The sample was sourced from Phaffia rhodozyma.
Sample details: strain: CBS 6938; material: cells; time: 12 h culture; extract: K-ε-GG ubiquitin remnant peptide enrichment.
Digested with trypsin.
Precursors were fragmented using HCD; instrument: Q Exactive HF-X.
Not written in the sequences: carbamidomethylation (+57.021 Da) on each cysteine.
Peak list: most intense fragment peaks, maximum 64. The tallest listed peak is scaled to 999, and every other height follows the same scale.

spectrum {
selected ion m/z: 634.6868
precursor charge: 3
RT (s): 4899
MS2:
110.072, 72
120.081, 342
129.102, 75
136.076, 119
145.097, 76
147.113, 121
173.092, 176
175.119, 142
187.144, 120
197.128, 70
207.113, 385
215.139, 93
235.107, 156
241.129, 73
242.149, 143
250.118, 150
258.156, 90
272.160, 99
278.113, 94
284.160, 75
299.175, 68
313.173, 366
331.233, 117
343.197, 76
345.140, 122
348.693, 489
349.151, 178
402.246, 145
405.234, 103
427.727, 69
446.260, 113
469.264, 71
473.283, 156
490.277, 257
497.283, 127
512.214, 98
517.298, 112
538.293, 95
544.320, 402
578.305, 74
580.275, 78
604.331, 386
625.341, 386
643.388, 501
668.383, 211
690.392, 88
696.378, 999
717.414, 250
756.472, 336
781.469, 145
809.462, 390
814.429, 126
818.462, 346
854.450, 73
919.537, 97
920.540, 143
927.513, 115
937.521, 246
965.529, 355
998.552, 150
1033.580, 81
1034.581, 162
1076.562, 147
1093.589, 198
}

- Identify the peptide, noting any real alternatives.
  {"TRPAAQAIQFTLSADAIK": 0.99}

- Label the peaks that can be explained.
  - 147.11: y1
- 331.23: y3
- 446.26: y4
- 517.30: y5
- 604.33: y6
- 717.41: y7
- 818.46: y8
- 965.53: y9
- 1093.59: y10
- 258.16: b2
- 497.28: b5
- 625.34: b6
- 313.17: b6^2
- 696.38: b7
- 348.69: b7^2
- 809.46: b8
- 405.23: b8^2
- 937.52: b9
- 469.26: b9^2
- 129.10: y1-H2O
- 1076.56: y10-NH3
- 538.29: y10-H2O^2
- 241.13: b2-NH3
- 668.38: a7
- 781.47: a8
- 187.14: int(TL-CO)
- 197.13: int(TL-H2O)
- 215.14: int(TL)
- 242.15: int(IQ)
- 272.16: int(LSA)
- 345.14: int(SADA)
- 120.08: F immonium